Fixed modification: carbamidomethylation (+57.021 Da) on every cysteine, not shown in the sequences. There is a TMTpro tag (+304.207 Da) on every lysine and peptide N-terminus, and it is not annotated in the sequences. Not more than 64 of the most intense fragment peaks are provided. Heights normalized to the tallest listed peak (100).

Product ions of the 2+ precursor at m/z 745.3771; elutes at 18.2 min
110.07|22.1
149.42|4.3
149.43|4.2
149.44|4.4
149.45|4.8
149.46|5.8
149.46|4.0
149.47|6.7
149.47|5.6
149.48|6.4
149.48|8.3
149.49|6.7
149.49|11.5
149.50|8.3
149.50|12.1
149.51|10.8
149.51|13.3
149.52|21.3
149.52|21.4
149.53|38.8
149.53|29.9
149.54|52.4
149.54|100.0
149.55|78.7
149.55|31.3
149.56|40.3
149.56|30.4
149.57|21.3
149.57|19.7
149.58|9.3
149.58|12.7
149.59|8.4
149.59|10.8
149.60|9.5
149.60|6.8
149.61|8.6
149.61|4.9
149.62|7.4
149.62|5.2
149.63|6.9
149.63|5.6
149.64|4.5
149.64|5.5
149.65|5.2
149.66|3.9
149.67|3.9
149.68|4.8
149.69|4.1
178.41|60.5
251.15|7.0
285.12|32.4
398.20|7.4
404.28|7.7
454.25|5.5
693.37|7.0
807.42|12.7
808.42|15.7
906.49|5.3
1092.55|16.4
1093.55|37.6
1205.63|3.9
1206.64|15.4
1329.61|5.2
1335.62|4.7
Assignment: VSSDNVADLHE
Reliability: 0.80
Close rivals: none of these (prob. 0.20)
Explained peaks: 110.07 imm. H, 285.12 y2, 398.20 y3, 404.28 b1, 693.37 b4, 807.42 b5, 906.49 b6, 1092.55 b8, 1205.63 b9

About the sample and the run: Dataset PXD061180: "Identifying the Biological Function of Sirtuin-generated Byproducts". Origin (species): Homo sapiens. Sample details: strain: HCT116; material: cell lysate; extract: soluble fraction after 48-58 °C heat gradient; multiplexed treatments: water control, O-acetyl-ADP-ribose, ADP-ribose, nicotinamide, NAD, AMP (1 mM each). Digested with trypsin. How were the spectra acquired? On Orbitrap Fusion Lumos, using HCD.